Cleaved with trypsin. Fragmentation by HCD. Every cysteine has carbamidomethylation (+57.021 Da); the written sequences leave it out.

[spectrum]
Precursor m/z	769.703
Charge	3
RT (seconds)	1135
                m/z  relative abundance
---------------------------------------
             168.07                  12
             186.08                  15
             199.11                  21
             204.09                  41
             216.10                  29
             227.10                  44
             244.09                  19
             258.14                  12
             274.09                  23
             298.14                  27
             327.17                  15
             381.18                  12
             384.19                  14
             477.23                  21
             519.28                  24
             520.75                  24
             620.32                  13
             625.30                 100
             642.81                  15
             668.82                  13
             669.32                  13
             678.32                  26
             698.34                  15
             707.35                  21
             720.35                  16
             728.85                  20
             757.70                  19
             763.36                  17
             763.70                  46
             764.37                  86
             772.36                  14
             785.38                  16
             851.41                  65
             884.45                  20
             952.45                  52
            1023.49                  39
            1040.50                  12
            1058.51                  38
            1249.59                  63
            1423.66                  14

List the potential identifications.
NEKPTQSVSSPEATSGSTGSVEK - high

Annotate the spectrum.
y5	519.28
y6	620.32
y7	707.35
y8	764.37
y9	851.41
y10	952.45
y11	1023.49
y13	1249.59
y13++	625.30
y14++	668.82
y15	1423.66
b2	244.09
b6	698.34
b7	785.38
b8	884.45
b10	1058.51
b12++	642.81
b13++	678.32
b14++	728.85
b15++	772.36
y2-H2O	258.14
b7-H2O++	384.19
b9-H2O++	477.23
b10-H2O	1040.50
b10-H2O++	520.75
b13-H2O++	669.32
b15-H2O++	763.36
a2	216.10
prec-H2O+++	763.70
internal-PT	199.11
internal-PE	227.10
internal-PEA	298.14
internal-PTQ	327.17

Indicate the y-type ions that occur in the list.
y5, y6, y7, y8, y9, y10, y11, y13, y14 and y15.